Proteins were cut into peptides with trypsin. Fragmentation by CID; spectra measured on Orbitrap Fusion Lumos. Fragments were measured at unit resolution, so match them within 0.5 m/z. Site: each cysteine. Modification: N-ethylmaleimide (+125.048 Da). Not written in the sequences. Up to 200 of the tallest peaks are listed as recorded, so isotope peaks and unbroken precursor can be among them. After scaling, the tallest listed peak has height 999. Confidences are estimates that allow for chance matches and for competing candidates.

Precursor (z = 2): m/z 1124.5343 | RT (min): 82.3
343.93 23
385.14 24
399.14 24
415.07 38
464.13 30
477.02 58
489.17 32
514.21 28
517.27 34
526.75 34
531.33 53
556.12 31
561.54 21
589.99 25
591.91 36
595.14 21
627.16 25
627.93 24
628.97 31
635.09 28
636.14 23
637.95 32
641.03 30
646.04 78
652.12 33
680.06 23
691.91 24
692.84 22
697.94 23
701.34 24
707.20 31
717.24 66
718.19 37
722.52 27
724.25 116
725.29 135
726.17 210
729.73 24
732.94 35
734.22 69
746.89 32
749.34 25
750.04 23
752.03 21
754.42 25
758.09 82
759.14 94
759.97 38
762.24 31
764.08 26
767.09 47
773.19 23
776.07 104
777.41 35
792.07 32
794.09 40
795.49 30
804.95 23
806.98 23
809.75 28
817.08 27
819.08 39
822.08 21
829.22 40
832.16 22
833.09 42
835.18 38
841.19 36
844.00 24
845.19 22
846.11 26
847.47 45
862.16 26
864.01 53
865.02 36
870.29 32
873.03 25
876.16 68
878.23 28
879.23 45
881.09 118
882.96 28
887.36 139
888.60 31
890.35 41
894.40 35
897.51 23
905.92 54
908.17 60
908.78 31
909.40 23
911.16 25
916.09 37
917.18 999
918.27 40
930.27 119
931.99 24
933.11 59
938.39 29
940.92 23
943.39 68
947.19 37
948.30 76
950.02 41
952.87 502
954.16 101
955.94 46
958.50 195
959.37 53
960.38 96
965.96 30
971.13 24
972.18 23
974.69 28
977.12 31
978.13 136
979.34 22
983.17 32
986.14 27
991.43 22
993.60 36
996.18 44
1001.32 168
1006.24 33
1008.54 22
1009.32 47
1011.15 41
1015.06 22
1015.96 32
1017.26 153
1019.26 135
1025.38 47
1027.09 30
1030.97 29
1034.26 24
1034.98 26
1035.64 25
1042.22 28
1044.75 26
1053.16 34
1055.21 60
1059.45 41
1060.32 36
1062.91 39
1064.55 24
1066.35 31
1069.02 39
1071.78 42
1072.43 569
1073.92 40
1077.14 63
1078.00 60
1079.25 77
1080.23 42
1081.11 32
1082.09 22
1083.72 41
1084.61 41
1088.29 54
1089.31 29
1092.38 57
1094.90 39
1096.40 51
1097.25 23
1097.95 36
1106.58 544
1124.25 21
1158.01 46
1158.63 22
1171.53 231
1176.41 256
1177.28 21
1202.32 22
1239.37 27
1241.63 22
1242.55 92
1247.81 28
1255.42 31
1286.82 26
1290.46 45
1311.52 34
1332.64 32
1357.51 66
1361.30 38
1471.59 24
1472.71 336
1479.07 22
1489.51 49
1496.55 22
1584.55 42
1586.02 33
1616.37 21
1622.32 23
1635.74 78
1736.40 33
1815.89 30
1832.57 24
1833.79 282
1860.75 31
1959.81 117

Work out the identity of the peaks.
* 517.27 = y5
* 887.36 = y8
* 958.50 = y9
* 1072.43 = y10
* 1171.53 = y11
* 1242.55 = y12
* 1472.71 = y14
* 1635.74 = y15
* 1833.79 = y17
* 917.18 = y17++
* 952.87 = y18++
* 1017.26 = y19++
* 415.07 = b4
* 776.07 = b7
* 1006.24 = b9
* 1176.41 = b11
* 1290.46 = b12
* 1489.51 = b14
* 1860.75 = b17
* 1959.81 = b18
* 595.14 = b6-H2O
* 1471.59 = b14-H2O
* 759.14 = y7 or b7-NH3
* 959.37 = y9 iso1
* 1177.28 = b11 iso1

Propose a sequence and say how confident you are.
DVEAPTYDDAVNAQIEEVAAK (prob. 99%)

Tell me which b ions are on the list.
b4, b7, b9, b11, b12, b14, b17 and b18.

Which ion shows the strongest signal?
m/z 917.18: y17++, the last 17 residues (PTYDDAVNAQIEEVAAK), charge 2+.

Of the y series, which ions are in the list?
y5, y8, y9, y10, y11, y12, y14, y15, y17, y18 and y19.

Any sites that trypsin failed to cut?
No, none.